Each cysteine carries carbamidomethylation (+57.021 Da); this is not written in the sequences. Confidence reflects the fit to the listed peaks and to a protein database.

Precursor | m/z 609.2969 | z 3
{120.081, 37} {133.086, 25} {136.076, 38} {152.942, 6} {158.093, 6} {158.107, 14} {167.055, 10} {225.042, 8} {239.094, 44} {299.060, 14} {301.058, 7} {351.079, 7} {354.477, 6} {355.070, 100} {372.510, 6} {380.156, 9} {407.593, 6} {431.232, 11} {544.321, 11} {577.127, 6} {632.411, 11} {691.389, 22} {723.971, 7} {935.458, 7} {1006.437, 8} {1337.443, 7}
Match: APDPAYIYDEFLQQR (prob. 90%)
Mass error: +0.3 ppm
Share of listed intensity explained: 32%
Species: Homo sapiens
Fragment ions:
431.232	y3 +QQR
544.321	y4 +L
691.389	y5 +F
935.458	y7 +DE
1006.437	b9
158.093	y1-NH3
120.081	imm F
136.076	imm Y

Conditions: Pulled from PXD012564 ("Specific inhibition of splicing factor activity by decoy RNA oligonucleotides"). The sample was taken from Homo sapiens. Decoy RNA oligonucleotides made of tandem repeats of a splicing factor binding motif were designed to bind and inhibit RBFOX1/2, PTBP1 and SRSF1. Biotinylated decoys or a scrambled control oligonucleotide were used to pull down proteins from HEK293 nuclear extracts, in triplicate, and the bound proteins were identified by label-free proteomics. Cleaved with trypsin. Data were collected on Q Exactive. Fragment peaks have been charge-reduced to 1+ wherever their charge could be determined.